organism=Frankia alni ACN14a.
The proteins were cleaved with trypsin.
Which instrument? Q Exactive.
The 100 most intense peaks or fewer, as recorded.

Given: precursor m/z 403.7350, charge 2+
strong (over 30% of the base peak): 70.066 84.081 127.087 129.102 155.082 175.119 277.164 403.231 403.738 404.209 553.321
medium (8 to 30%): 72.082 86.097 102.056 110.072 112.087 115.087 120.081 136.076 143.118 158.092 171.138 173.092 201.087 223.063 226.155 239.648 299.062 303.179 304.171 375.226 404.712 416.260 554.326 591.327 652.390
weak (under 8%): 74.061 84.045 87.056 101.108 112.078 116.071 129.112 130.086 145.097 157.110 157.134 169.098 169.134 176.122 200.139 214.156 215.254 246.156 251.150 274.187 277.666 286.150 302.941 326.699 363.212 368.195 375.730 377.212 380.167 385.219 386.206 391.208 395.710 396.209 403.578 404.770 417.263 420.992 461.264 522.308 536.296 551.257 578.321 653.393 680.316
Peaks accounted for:
y(1)	175.119
y(2)	303.179
y(3)	416.260
y(4)	553.321
y(4)^2	277.164
y(5)	652.390
y(5)^2	326.699
y(6)^2	375.226
b(2)	155.082
b(4)	391.208
y(1)-H2O	157.110
y(1)-NH3	158.092
y(2)-NH3	286.150
y(4)-NH3	536.296
a(2)	127.087
a(3)	226.155
a(4)	363.212
p^2	403.738
HL internal	251.150
imm(P)	70.066
imm(V)	72.082
imm(Q-NH3)	84.045
imm(L/I)	86.097
imm(H)	110.072
imm(R-NH3)	112.087
imm(R)	129.112
y(1)+i	176.122
y(4)^2+i	277.666
y(6)^2+i	375.730
y(3)+i	417.263
y(4)+i	554.326
y(5)+i	653.393
Candidates:
  GPVHLQR	99%
Molecular formula: C35H59N13O9 | Precursor error: -0.5 ppm | Bonds covered: 6 of 6 | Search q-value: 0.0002 | From protein: ATP-grasp domain-containing protein (FRAAL0877, Q0RSB9) | Location: 209-215 | Taxon: Frankia alni | Residues whose order the peaks leave open: none